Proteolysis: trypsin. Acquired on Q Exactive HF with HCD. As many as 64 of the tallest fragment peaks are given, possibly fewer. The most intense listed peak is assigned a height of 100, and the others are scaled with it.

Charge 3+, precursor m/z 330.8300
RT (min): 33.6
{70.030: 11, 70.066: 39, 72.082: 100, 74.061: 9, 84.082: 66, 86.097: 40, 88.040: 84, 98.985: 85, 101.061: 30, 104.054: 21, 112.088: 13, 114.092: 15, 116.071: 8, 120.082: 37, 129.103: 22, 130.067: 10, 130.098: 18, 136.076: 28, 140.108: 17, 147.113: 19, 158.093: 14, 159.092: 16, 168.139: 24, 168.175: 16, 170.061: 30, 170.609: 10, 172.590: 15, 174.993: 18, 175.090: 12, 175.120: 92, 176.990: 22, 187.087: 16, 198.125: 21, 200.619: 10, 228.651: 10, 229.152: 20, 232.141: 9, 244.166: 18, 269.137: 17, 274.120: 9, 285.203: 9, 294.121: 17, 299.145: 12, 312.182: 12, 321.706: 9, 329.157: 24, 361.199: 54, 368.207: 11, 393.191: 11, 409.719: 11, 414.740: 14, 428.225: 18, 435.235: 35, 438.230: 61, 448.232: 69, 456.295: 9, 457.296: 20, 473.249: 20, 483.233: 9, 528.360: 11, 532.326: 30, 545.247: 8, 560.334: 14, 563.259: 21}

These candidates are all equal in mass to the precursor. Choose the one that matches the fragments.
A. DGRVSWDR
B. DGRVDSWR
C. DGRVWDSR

B fits best. Ion types: b and y; matched: 6 for A, 8 for B and 6 for C.

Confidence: 0.99
Labelled peaks: 175.120 = y1; 361.199 = y2; 448.232 = y3; 563.259 = y4; 409.719 = y6++; 438.230 = y7++; 329.157 = b3; 428.225 = b4; 158.093 = y1-NH3; 172.590 = y2-NH3++; 545.247 = y4-H2O; 88.040 = a1; 72.082 = imm(V); 112.088 = imm(R-NH3); 159.092 = imm(W)